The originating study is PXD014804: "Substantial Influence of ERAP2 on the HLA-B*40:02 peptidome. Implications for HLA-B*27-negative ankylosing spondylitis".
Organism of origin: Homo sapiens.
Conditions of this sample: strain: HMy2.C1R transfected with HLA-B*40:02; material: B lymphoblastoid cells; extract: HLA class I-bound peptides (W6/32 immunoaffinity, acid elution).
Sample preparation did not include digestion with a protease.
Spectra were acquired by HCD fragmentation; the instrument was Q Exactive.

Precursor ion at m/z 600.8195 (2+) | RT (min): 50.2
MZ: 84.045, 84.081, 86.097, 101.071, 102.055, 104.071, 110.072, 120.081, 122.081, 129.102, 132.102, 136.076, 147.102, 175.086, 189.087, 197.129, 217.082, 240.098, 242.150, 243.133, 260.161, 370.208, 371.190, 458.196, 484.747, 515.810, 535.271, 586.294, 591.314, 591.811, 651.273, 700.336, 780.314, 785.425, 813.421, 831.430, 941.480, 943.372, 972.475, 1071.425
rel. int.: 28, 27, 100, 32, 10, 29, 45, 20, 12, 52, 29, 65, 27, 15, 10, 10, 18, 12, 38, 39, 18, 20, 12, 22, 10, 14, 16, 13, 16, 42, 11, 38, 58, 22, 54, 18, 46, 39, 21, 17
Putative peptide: RESNVGGIQQL - 0.99
Modified residues: none
Monoisotopic mass: 1199.6258 Da
Bonds covered: 5 of 10
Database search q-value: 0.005
Observed mass: 1199.624 Da
Order not fixed by the main ion series: R1-V5
Peaks accounted for: y1 (132.102); y2 (260.161); b5 (586.294); b7 (700.336); b8 (813.421); b9 (941.480); b10^2 (535.271); y2-H2O (242.150); y2-NH3 (243.133); y3-H2O (370.208); y3-NH3 (371.190); a8 (785.425); parent-H2O^2 (591.811); immonium E-H2O (84.045); immonium L/I (86.097); immonium Q (101.071); immonium E (102.055)